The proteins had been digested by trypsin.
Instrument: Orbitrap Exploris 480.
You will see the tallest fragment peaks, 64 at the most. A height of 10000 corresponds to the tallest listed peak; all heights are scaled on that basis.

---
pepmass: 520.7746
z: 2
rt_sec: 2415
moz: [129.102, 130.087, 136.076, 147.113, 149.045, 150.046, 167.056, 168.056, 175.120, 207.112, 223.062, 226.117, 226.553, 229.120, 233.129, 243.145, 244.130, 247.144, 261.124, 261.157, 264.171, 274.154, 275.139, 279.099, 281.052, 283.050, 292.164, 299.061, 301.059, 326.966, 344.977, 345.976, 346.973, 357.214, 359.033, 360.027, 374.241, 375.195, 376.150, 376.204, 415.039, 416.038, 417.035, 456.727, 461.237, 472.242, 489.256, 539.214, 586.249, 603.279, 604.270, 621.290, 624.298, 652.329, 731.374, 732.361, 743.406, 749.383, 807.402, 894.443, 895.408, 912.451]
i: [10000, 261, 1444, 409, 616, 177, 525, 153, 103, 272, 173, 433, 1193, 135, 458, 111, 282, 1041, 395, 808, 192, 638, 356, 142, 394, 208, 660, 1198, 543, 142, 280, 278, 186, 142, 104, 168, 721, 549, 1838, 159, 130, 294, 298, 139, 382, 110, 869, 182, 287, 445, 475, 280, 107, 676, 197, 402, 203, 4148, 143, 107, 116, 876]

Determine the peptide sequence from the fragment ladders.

Converting the precursor at m/z 520.7746 (2+) to neutral mass gives 1039.535 Da.

Reading the y ions from the C-terminus, with water plus a proton (19.018) as the start:
y1 147.113: +128.095 = K
y2 261.157: +114.044 = N
y3 374.241: +113.084 = L/I
y5 652.329: +278.088 = a gap that could be D + Y, or M + M(+15.99)
y6 749.383: +97.054 = P
y7 912.451: +163.068 = Y
From the last y ion to the whole peptide (MH+): 128.09 = K

b ladder, read from the N-terminal end, beginning with a proton (1.007):
b2 292.164: +291.157 = a gap that could be K + Y
b 894.443: +602.279 = unidentified residues
Remaining mass between the last b ion and MH+ - H2O: 128.09 = K

Combined: KYP[278.088 Da]LNK. These steps give only the mass of each gap. L is written for L/I.

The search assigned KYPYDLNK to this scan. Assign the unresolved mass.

278.088 Da is YD, whose residues add up to 278.090.
Whole peptide: calculated 1039.534 Da, measured 1039.535.

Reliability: 0.99
Identified fragments:
mz,ion
129.102,y1-18
130.087,y1-17
136.076,Imm-Y
147.113,y1
243.145,y2-18
244.130,y2-17
261.157,y2
264.171,a2
274.154,b2-18
275.139,b2-17
292.164,b2
357.214,y3-17
374.241,y3
375.195,y6^2+
376.150,internal PYD
456.727,y7^2+
472.242,y4-17
539.214,internal YPYD
603.279,internal PYDLN
652.329,y5
731.374,y6-18
732.361,y6-17
749.383,y6
894.443,b7
895.408,y7-17
912.451,y7